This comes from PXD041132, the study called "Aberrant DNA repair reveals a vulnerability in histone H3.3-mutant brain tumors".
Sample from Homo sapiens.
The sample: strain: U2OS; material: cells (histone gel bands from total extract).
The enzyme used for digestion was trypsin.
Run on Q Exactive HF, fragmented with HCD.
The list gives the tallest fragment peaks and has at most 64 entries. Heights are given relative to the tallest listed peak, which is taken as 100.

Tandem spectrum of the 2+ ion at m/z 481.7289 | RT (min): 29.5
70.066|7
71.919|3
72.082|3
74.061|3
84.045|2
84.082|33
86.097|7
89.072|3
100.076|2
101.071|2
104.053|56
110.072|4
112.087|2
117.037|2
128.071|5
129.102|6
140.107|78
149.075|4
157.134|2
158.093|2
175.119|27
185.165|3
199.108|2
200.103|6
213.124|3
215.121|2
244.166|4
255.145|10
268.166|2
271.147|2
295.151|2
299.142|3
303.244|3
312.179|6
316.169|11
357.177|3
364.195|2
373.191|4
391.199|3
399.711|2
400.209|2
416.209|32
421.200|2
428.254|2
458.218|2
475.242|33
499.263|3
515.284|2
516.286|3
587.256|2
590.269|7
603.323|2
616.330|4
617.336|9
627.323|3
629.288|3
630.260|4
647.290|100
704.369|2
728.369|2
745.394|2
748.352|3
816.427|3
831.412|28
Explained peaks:
175.12 → y1
312.18 → y2
475.24 → y3
590.27 → y4
647.29 → y5
831.41 → y6
416.21 → y6++
316.17 → b2
373.19 → b3
158.09 → y1-NH3
295.15 → y2-NH3
458.22 → y3-NH3
630.26 → y5-NH3
299.14 → b2-NH3
357.18 → internal K(prop)GD
104.05 → imm. M
110.07 → imm. H
112.09 → imm. R-NH3
Top candidate: MK(prop)GDYHR [0.90]
Modified residues: propionylation on K2 | Precursor error: -0.8 ppm | Matched intensity: 56% | Backbone bonds with an ion: 6 of 6 | Protein's organism: Homo sapiens